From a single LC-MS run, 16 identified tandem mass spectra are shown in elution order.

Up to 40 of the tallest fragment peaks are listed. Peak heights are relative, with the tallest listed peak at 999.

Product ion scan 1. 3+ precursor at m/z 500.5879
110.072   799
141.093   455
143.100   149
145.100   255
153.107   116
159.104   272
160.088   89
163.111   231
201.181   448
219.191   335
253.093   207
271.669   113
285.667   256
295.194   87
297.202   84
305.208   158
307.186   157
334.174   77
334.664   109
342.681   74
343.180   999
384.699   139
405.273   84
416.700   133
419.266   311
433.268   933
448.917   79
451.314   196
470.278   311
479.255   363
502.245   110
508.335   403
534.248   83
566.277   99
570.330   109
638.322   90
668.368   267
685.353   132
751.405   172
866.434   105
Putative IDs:
1. (itraq8)-QHDM(ox)C(cam)GK(itraq8), probability 0.99
Fragment ions:
  451.314 y1
  508.335 y2
  668.368 y3
  534.248 y6^2
  433.268 b1
  570.330 b2
  285.667 b2^2
  685.353 b3
  343.180 b3^2
  416.700 b4^2
  751.405 y4-64
  866.434 y5-64
  502.245 y6-64^2
  334.174 b3-18^2
  334.664 b3-17^2
  405.273 a1
  479.255 precursor-64^3
  253.093 int HD
  110.072 imm(H)
  305.208 cleaved tag

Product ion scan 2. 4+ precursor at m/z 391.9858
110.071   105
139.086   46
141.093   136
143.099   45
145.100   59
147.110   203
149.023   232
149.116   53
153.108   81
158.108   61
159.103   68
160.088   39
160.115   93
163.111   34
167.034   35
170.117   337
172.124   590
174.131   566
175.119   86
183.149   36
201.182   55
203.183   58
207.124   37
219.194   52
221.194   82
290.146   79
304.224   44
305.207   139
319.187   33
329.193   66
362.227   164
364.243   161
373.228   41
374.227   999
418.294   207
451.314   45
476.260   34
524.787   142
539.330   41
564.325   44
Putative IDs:
1. (itraq8)-LVPNK(itraq8)DDR, probability 0.90
Fragment ions:
  175.119 y1
  290.146 y2
  476.260 y5^2
  524.787 y6^2
  418.294 b1

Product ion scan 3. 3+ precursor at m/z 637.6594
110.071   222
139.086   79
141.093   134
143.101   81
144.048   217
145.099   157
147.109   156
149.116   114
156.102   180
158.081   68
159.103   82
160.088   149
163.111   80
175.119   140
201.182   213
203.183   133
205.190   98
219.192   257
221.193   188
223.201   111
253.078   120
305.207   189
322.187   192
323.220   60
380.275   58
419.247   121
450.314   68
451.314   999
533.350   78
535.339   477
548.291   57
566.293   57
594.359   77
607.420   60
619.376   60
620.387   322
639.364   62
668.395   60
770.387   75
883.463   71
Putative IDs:
1. (itraq8)-M(ox)NPEVHIESHELR, probability 0.90
Fragment ions:
  175.119 y1
  770.387 y6
  883.463 y7
  566.293 b2
  548.291 b2-18
  110.071 imm(H)

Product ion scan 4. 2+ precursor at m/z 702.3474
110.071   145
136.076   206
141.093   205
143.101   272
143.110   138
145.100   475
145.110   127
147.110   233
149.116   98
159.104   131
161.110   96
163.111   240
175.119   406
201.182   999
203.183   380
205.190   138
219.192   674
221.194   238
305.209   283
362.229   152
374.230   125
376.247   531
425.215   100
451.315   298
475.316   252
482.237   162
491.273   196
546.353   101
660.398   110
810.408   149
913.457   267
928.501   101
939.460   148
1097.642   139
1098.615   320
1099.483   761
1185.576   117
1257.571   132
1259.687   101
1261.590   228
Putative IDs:
1. (itraq8)-C(cam)ENTLGSYR, probability 0.90
Fragment ions:
  175.119 y1
  425.215 y3
  482.237 y4
  810.408 y7
  939.460 y8
  136.076 imm(Y)

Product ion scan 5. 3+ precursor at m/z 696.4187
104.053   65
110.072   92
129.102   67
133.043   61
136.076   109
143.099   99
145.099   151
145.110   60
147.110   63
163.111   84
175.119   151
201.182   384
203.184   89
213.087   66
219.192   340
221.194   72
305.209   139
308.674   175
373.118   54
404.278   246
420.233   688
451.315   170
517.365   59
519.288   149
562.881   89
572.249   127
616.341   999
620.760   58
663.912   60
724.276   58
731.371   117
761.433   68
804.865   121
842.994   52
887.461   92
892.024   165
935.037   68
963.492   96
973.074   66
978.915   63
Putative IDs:
1. (itraq8)-VLEDSDLQK(itraq8)K(itraq8), probability 0.90
Fragment ions:
  451.315 y1
  562.881 y4^2
  663.912 y6^2
  404.278 b1
  517.365 b2
  761.433 b4
  963.492 b6

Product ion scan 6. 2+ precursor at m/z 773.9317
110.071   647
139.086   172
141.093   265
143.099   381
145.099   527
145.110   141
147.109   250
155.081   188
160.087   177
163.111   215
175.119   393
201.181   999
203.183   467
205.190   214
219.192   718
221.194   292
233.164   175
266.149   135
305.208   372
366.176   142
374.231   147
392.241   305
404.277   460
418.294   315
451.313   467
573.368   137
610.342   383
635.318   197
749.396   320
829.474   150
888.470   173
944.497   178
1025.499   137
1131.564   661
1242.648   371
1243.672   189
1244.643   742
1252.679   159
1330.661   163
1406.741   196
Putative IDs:
1. (itraq8)-SIEDFEAK(itraq8), probability 0.90
Fragment ions:
  451.313 y1
  392.241 b1
  749.396 b4
  1025.499 b6

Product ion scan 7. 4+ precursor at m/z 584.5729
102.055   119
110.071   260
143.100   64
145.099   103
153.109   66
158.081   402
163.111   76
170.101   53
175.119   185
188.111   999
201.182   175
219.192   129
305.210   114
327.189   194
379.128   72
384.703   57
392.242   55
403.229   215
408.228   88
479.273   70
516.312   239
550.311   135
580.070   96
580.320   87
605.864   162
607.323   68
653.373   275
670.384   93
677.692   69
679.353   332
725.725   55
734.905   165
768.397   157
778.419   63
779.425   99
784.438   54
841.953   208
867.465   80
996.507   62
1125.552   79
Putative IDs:
1. (itraq8)-SSAEVK(itraq8)EEVDHLVER, probability 0.99
Fragment ions:
  175.119 y1
  403.229 y3
  516.312 y4
  653.373 y5
  327.189 y5^2
  768.397 y6
  384.703 y6^2
  867.465 y7
  996.507 y8
  1125.552 y9
  779.425 y10^2
  392.242 b1
  479.273 b2
  550.311 b3
  679.353 b4
  778.419 b5
  605.864 b6^2
  670.384 b7^2
  734.905 b8^2
  784.438 b9^2
  841.953 b10^2
  607.323 b11^3
  580.070 precursor-18^4
  580.320 precursor-17^4
  102.055 imm(E)
  110.071 imm(H)
  305.210 cleaved tag

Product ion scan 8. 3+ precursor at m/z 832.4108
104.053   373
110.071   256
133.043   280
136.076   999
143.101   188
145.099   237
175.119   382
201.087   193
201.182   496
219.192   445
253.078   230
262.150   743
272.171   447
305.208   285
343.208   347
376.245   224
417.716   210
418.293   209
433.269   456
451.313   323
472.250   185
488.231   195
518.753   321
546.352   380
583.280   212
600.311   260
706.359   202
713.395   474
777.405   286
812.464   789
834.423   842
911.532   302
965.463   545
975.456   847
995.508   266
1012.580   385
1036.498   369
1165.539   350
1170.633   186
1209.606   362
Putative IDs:
1. (itraq8)-ASNEAGMAEC(cam)SATVVIQEAPR, probability 0.99
Fragment ions:
  175.119 y1
  272.171 y2
  343.208 y3
  472.250 y4
  600.311 y5
  713.395 y6
  812.464 y7
  911.532 y8
  1012.580 y9
  1170.633 y11
  376.245 b1
  706.359 b4
  777.405 b5
  834.423 b6
  965.463 b7
  1036.498 b8
  1165.539 b9
  583.280 y5-17
  201.087 int EA
  104.053 imm(M)
  133.043 imm(C(cam))

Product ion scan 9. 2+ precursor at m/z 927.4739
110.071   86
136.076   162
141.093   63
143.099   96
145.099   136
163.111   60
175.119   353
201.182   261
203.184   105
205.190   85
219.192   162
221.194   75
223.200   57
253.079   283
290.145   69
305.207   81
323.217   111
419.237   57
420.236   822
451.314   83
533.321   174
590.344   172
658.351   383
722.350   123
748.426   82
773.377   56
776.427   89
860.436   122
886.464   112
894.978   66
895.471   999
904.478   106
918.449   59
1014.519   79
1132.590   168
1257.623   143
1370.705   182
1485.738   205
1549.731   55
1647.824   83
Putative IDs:
1. (itraq8)-DLGWQLDTGM(ox)LER, probability 0.99
Fragment ions:
  175.119 y1
  722.350 y6
  420.236 b1
  533.321 b2
  590.344 b3
  776.427 b4
  904.478 b5
  1132.590 b7
  658.351 y6-64
  773.377 y7-64
  1014.519 y9-64
  1257.623 y11-64
  1370.705 y12-64
  886.464 b5-18
  748.426 a4
  895.471 precursor-64^2

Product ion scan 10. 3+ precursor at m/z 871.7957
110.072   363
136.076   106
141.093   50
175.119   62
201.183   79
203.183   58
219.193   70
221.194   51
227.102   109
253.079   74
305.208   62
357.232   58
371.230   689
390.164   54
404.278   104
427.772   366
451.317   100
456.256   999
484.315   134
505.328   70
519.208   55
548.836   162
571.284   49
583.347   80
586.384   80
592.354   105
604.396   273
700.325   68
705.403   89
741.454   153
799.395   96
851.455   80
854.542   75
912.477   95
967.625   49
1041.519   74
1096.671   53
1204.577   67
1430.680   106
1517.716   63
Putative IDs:
1. (itraq8)-VTVHLLESPEYELVEDPSPR, probability 0.99
Fragment ions:
  175.119 y1
  456.256 y4
  571.284 y5
  700.325 y6
  799.395 y7
  912.477 y8
  1041.519 y9
  1204.577 y10
  1430.680 y12
  1517.716 y13
  404.278 b1
  505.328 b2
  604.396 b3
  741.454 b4
  371.230 b4^2
  854.542 b5
  427.772 b5^2
  967.625 b6
  484.315 b6^2
  1096.671 b7
  548.836 b7^2
  592.354 b8^2
  705.403 b10^2
  851.455 b12^2
  586.384 b3-18
  583.347 b8-18^2
  227.102 int PE
  390.164 int PEY
  519.208 int PEYE
  110.072 imm(H)
  136.076 imm(Y)

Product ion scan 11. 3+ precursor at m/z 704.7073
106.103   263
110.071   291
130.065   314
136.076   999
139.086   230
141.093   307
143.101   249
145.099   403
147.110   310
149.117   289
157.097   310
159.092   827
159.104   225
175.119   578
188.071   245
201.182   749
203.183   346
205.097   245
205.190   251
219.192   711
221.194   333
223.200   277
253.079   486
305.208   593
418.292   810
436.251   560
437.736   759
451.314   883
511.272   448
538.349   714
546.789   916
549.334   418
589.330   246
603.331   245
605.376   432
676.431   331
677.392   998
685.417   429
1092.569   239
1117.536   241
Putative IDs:
1. (itraq8)-MLQWQESGYFSK(itraq8), probability 0.99
Fragment ions:
  451.314 y1
  538.349 y2
  685.417 y3
  436.251 b1
  549.334 b2
  677.392 b3
  136.076 imm(Y)
  159.092 imm(W)

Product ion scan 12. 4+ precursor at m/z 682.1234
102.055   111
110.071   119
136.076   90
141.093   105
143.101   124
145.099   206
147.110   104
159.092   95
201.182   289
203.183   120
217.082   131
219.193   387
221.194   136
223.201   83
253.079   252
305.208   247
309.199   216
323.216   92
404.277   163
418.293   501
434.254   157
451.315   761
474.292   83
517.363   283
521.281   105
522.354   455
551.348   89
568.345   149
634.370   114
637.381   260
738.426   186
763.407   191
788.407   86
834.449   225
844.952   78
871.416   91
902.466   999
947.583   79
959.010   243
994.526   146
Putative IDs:
1. (itraq8)-ESLEAVELDRELDLATDAK(itraq8), probability 0.99
Fragment ions:
  451.315 y1
  522.354 y2
  637.381 y3
  738.426 y4
  434.254 b1
  521.281 b2
  634.370 b3
  763.407 b4
  834.449 b5
  788.407 b11^2
  844.952 b12^2
  902.466 b13^2
  959.010 b14^2
  994.526 b15^2
  217.082 int TD
  102.055 imm(E)

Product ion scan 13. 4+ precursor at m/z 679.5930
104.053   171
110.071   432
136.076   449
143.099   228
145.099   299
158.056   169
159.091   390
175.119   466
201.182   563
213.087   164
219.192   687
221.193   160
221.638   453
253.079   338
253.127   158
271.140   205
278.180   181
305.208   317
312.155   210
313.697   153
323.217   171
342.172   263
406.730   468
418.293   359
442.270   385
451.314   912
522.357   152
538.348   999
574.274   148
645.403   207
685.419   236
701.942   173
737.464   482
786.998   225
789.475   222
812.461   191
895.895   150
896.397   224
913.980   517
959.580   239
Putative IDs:
1. (itraq8)-HLAGEIAQEWETLGEDDDARR, probability 0.90
Fragment ions:
  175.119 y1
  574.274 y10^2
  895.895 y15^2
  442.270 b1
  221.638 b1^2
  278.180 b2^2
  313.697 b3^2
  812.461 b5
  406.730 b5^2
  110.071 imm(H)
  159.091 imm(W)
  305.208 cleaved tag
  896.397 y15^2 13C

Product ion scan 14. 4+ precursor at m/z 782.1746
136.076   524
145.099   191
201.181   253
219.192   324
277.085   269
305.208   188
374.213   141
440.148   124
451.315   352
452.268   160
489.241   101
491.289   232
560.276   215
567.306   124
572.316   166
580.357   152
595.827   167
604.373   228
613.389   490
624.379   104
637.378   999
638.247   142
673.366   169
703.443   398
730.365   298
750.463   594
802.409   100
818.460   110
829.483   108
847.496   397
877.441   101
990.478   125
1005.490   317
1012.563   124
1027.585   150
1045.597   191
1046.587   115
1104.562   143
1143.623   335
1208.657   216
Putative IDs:
1. (itraq8)-FIDLK(itraq8)PPYYYGGLSTEIADQAR, probability 0.90
Fragment ions:
  374.213 y3
  489.241 y4
  560.276 y5
  673.366 y6
  802.409 y7
  990.478 y9
  613.389 b5^2
  136.076 imm(Y)
Likely also present: (itraq8)-WLVGSPTYM(ox)EILGEK(itraq8) (3+), giving y1 451.315, y2 580.357, b2 604.373, y3 637.378, b3 703.443, y4 750.463, b5 847.496, b7 1045.597, b8 1208.657

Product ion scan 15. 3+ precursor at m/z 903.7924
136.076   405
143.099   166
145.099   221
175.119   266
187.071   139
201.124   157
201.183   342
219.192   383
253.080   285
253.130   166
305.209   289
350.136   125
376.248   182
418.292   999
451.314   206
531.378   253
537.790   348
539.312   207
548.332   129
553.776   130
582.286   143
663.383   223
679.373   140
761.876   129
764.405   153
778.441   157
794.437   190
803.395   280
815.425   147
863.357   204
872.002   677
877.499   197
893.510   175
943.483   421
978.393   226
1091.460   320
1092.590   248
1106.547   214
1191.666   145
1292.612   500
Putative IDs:
1. (itraq8)-DGSVTLGTGVVTNILDNMNEAER, probability 0.90
Fragment ions:
  175.119 y1
  863.357 y7
  978.393 y8
  1091.460 y9
  764.405 b5
  877.499 b6
  1092.590 b9
  1191.666 b10

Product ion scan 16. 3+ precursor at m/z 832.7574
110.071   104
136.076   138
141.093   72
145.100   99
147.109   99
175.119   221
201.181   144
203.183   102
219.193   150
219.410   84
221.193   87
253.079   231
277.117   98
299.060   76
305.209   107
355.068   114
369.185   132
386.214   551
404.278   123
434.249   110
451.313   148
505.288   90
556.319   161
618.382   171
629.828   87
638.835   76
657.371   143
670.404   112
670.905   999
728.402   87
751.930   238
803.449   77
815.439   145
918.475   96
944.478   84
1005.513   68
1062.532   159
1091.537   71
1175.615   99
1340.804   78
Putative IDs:
1. (itraq8)-EALGGADSGLTEFESATGIPNR, probability 0.99
Fragment ions:
  175.119 y1
  386.214 y3
  556.319 y5
  657.371 y6
  728.402 y7
  815.439 y8
  944.478 y9
  1091.537 y10
  434.249 b1
  505.288 b2
  618.382 b3
  803.449 b6
  918.475 b7
  1005.513 b8
  1062.532 b9
  1175.615 b10
  369.185 y3-17
  277.117 int EF
  305.209 cleaved tag

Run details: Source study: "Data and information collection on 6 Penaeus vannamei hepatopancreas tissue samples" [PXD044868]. Derived from Penaeus vannamei. Recorded for this sample: material: hepatopancreas; treatment: white spot syndrome virus infection; time: 12 h post infection. Protease for the digest: trypsin. Measurements were performed with Q Exactive HF as the instrument.